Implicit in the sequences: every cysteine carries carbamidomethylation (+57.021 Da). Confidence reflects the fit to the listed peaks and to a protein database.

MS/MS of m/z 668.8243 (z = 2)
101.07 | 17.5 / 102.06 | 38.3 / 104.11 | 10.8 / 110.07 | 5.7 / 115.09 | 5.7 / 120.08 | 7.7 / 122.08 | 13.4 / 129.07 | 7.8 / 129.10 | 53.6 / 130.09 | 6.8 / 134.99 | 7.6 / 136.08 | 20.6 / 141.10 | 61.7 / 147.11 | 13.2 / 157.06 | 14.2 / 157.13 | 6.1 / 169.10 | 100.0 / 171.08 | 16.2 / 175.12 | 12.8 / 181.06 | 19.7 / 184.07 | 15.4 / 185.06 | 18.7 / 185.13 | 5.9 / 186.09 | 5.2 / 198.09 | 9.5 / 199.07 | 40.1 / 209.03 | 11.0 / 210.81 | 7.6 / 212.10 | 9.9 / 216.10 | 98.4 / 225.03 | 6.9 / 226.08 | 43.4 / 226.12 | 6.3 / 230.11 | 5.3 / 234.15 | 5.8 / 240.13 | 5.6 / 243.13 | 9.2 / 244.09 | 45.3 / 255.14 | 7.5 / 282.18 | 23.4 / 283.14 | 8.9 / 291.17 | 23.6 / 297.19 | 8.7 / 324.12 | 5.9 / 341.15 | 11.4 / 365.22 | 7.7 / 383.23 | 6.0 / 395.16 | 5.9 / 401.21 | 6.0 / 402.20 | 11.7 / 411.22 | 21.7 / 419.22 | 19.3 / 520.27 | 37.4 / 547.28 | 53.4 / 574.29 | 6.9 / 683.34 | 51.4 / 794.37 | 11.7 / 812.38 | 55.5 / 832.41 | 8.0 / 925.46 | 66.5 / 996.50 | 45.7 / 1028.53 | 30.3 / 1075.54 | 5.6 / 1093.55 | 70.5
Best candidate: NEPALEYTQGSK
Posterior probability: 0.99
PTMs: none
Chemical formula: C57H89N15O22
Precursor mass error: +2.5 ppm
Bond coverage: 10 of 11
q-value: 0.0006
Measured neutral mass: 1335.634 Da
Order not fixed by the main ion series: N1-E2
Ions assigned:
101.07 | 17.5 Q immonium / 102.06 | 38.3 E immonium / 104.11 | 10.8 n/a / 110.07 | 5.7 n/a / 115.09 | 5.7 n/a / 120.08 | 7.7 n/a / 122.08 | 13.4 n/a / 129.07 | 7.8 n/a / 129.10 | 53.6 y1-H2O / 130.09 | 6.8 y1-NH3 / 134.99 | 7.6 n/a / 136.08 | 20.6 Y immonium / 141.10 | 61.7 int PA-CO / 147.11 | 13.2 y1 / 157.06 | 14.2 n/a / 157.13 | 6.1 int AL-CO / 169.10 | 100.0 int PA / 171.08 | 16.2 n/a / 175.12 | 12.8 n/a / 181.06 | 19.7 n/a / 184.07 | 15.4 n/a / 185.06 | 18.7 n/a / 185.13 | 5.9 int AL / 186.09 | 5.2 int QG / 198.09 | 9.5 n/a / 199.07 | 40.1 n/a / 209.03 | 11.0 n/a / 210.81 | 7.6 n/a / 212.10 | 9.9 int TQ-H2O / 216.10 | 98.4 a2 / 225.03 | 6.9 n/a / 226.08 | 43.4 b2-H2O / 226.12 | 6.3 n/a / 230.11 | 5.3 int TQ / 234.15 | 5.8 y2 / 240.13 | 5.6 n/a / 243.13 | 9.2 int LE / 244.09 | 45.3 b2 / 255.14 | 7.5 n/a / 282.18 | 23.4 int PAL / 283.14 | 8.9 n/a / 291.17 | 23.6 y3 / 297.19 | 8.7 n/a / 324.12 | 5.9 b3-NH3 / 341.15 | 11.4 b3 / 365.22 | 7.7 n/a / 383.23 | 6.0 n/a / 395.16 | 5.9 b4-NH3 / 401.21 | 6.0 y4-H2O / 402.20 | 11.7 y4-NH3 / 411.22 | 21.7 int EPAL / 419.22 | 19.3 y4 / 520.27 | 37.4 y5 / 547.28 | 53.4 y10++ / 574.29 | 6.9 int PALEY / 683.34 | 51.4 y6 / 794.37 | 11.7 y7-H2O / 812.38 | 55.5 y7 / 832.41 | 8.0 n/a / 925.46 | 66.5 y8 / 996.50 | 45.7 y9 / 1028.53 | 30.3 n/a / 1075.54 | 5.6 y10-H2O / 1093.55 | 70.5 y10

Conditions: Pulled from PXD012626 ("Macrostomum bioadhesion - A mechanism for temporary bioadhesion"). Organism of origin: Macrostomum lignano. Footprint, tail tissue or PNA pull-down proteins reduced (DTT), alkylated (iodoacetamide), digested with trypsin, chymotrypsin, V8, LysC or LysN, ZipTip C18 cleanup; nano-HPLC C18 column coupled to Q Exactive. Recorded for this sample: strain: DV1. Digestion: trypsin. Data were collected with HCD fragmentation on Q Exactive.